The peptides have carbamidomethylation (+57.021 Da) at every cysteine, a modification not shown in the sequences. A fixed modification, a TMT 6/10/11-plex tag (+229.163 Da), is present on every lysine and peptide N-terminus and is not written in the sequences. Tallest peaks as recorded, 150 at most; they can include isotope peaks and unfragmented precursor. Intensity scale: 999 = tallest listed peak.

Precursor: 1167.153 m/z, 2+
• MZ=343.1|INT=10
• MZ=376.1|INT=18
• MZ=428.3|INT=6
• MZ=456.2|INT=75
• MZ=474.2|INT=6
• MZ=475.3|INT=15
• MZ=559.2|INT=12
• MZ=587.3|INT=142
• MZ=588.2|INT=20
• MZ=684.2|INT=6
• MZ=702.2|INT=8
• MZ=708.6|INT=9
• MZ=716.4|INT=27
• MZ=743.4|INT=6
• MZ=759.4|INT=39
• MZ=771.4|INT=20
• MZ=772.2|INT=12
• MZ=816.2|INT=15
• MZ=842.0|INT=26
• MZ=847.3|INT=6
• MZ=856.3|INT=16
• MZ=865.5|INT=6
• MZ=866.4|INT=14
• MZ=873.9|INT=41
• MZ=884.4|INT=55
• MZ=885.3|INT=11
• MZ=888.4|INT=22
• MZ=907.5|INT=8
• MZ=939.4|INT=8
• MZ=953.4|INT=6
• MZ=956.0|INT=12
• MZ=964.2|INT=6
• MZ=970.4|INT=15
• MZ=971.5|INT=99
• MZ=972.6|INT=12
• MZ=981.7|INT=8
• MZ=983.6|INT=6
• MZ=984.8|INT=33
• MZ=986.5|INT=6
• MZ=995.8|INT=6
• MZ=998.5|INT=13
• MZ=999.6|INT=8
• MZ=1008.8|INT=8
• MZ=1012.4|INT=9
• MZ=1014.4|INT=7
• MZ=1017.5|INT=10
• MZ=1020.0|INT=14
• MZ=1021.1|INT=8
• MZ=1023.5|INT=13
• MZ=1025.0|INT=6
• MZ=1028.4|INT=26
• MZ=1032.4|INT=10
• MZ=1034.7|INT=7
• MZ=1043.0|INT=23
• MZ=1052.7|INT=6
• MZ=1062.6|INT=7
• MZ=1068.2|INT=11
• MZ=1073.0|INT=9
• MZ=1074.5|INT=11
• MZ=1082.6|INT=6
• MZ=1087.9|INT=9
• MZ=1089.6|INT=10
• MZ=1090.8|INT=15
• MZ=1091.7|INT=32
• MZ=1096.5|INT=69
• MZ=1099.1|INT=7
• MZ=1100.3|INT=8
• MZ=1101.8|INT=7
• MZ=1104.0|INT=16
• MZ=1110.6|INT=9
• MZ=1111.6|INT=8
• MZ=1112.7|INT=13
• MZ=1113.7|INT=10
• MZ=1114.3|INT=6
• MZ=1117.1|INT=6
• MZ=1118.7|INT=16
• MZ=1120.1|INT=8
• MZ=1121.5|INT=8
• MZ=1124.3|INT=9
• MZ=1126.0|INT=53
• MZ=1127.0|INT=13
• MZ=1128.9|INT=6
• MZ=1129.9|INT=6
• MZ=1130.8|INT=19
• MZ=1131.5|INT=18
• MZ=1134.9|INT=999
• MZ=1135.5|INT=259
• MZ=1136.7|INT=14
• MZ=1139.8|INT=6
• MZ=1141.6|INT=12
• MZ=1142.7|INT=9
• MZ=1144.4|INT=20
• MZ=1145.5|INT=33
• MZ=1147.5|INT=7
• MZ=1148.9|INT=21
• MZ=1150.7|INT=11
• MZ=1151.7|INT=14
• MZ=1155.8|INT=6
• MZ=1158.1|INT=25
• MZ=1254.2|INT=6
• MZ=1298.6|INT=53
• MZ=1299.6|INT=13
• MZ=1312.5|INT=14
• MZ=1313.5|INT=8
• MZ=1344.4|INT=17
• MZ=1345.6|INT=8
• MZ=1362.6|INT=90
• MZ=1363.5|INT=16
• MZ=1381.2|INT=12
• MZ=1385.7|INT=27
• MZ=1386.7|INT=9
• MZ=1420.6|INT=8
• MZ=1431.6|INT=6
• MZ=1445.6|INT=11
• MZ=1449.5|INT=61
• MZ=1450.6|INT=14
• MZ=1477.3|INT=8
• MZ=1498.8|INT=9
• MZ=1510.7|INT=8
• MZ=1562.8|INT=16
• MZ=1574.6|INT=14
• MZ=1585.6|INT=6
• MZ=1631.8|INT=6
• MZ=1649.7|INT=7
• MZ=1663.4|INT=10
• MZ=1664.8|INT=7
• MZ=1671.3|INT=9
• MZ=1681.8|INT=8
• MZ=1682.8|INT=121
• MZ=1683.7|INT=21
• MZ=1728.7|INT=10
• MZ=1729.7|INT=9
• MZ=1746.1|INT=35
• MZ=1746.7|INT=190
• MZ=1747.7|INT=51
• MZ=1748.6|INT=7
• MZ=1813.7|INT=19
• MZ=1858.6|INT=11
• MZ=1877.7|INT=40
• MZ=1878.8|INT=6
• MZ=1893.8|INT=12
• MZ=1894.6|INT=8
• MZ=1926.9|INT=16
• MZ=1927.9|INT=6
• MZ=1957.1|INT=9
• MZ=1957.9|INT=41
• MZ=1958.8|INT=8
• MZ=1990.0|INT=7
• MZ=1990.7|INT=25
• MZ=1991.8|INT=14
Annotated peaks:
759.4 → y5
888.4 → y6
1362.6 → y10
1449.5 → y11
1746.7 → y14
873.9 → y14(2+)
1877.7 → y15
456.2 → b2
587.3 → b3
884.4 → b6
971.5 → b7
1957.9 → b16
716.4 → y11-18(2+)
1298.6 → b10-18
1158.1 → p-18(2+)
885.3 → b6 13C
972.6 → b7 13C
1299.6 → b10-18 13C
1363.5 → y10 13C
1450.6 → y11 13C
1747.7 → y14 13C
1878.8 → y15 13C
1958.8 → b16 13C
Proposed sequence: ILMPSLSPTM(+15.99)EEGNIVK
Probability correct: 99%
PTMs: oxidation on M10; Elemental formula: C97[13C]8H179N21[15N]2O31S2; Calculated monoisotopic mass: 2332.2788 Da; Backbone bonds with an ion: 7 of 16; Protein match: Pyruvate dehydrogenase protein X component, mitochondrial (PDHX, O00330); Position in protein: 59-75; Protein's organism: Homo sapiens; Neutral mass: 2332.291 Da; Stretches of unproven order: I1-L2, P4-L6, P8-E11, G13-V16

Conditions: Source species: Homo sapiens. Sample details: material: cultured cells (cell lysate); medium: RPMI with 10% FBS. Cleaved with trypsin. Fragmentation by CID; spectra measured on Orbitrap Fusion Lumos. Expect fragment mass errors of up to 0.5 m/z.